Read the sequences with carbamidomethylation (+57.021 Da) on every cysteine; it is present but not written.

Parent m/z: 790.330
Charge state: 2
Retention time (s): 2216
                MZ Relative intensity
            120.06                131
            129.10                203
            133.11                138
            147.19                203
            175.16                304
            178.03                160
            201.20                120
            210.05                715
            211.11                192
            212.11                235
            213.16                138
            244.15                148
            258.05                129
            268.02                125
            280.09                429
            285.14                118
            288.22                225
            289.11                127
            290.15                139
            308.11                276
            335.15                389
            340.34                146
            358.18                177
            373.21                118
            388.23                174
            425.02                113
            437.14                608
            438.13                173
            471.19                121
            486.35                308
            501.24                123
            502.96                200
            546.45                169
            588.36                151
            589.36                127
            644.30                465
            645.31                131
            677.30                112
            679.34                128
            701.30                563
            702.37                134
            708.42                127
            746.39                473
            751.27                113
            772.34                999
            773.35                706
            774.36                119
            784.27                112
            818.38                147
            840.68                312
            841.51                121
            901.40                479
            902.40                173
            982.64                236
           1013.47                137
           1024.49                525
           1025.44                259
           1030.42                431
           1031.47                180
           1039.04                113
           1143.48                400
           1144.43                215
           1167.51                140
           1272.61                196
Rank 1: CFELQ(deam)EAGPPDCR, 0.99
Modified residues: deamidation on Q5
Elemental formula: C65H98N18O24S2
Monoisotopic mass: 1578.6443 Da
Bond coverage: 9 of 12
Protein match: Autotaxin (ENPP2, Q13822)
Precursor neutral mass: 1578.645 Da
Stretches of unproven order: C1-F2, P9-D11
What each peak is:
772.34,y7
437.14,b3
701.30,y6
901.40,y8
644.30,y5
1030.42,y9
280.09,a2
1143.48,y10
335.15,y2
175.16,y1
308.11,b2
1144.43,y10 iso1
1272.61,y11
1031.47,y9 iso1
438.13,b3 iso1
902.40,y8 iso1
290.15,b2-H2O
133.11,a1
702.37,y6 iso1
645.31,y5 iso1
120.06,imm F
679.34,b5

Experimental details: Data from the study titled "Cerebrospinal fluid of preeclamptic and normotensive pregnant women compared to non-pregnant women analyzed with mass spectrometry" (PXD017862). The sample was sourced from Homo sapiens. The sample: material: cerebrospinal fluid. The proteins were cleaved with trypsin. MS2 spectra: HCD, acquired on Orbitrap Fusion Lumos. Fragment masses are of low resolution, good to about 0.5 m/z.